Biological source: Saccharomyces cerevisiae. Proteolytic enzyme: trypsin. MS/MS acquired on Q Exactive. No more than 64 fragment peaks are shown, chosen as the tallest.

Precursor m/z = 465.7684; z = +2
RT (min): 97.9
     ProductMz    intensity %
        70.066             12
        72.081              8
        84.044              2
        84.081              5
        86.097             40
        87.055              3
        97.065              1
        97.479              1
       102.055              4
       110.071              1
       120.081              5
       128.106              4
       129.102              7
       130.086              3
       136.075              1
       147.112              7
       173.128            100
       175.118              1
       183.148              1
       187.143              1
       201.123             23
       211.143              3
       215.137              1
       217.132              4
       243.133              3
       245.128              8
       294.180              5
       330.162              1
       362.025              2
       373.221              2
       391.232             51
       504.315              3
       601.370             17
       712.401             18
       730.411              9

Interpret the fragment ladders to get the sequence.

A neutral mass of 929.522 Da follows from the precursor at m/z 465.7684 with charge 2+.

Take water plus a proton (19.018) as the start and read the y series from the C-terminus:
y1 147.112: +128.094 = K
y2 294.180: +147.068 = F
y3 391.232: +97.052 = P
y4 504.315: +113.083 = L/I
y5 601.370: +97.055 = P
y6 730.411: +129.041 = E
Delta mass, final y ion to intact peptide (MH+): 200.12 = maybe L/I + S, or T + V; order not shown

For the b series, read from the N-terminus and start from a proton (1.007):
b2 201.123: +200.116 = maybe L/I + S, or T + V; order not shown
b3 330.162: +129.039 = E

That gives <200.116>EPLPFK; these steps do not settle the rest. L = Leu or Ile.

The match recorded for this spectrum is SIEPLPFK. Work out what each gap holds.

200.116: SI, 200.116 by calculation
Peptide mass: 929.522 Da (calculated).

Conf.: 0.99
Assigned peaks: 70.066 (immonium P), 84.044 (immonium E-H2O), 84.081 (immonium K-NH3), 86.097 (immonium L/I), 102.055 (immonium E), 120.081 (immonium F), 129.102 (y1-H2O), 130.086 (y1-NH3), 147.112 (y1), 173.128 (a2), 183.148 (internal-PL-CO), 201.123 (b2), 211.143 (internal-PL), 215.137 (internal-IE-CO), 217.132 (internal-PF-CO), 243.133 (internal-IE), 245.128 (internal-PF), 294.180 (y2), 330.162 (b3), 373.221 (y3-H2O), 391.232 (y3), 504.315 (y4), 601.370 (y5), 712.401 (y6-H2O), 730.411 (y6)